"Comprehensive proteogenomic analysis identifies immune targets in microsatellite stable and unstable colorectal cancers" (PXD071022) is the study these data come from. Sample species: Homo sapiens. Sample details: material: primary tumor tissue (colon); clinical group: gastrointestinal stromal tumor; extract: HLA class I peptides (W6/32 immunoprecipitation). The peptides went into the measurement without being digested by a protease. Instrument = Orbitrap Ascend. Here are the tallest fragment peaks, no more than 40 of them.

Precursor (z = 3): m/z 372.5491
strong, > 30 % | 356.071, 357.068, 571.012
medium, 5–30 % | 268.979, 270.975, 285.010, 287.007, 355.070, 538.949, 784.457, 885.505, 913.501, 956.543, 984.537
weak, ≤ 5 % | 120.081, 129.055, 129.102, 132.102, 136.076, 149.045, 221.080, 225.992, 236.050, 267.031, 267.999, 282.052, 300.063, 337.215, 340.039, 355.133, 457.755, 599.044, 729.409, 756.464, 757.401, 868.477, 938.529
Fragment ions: y1 132.102, b6 784.457, b7 913.501, b8 984.537, a6 756.464, a7 885.505, a8 956.543, immonium F 120.081
Match: RPVRFQEAL - 0.90
Modified residues: none; Chemical formula: C50H82N16O13; Calculated mass: 1114.6247 Da; Order taken from the database: R1-Q6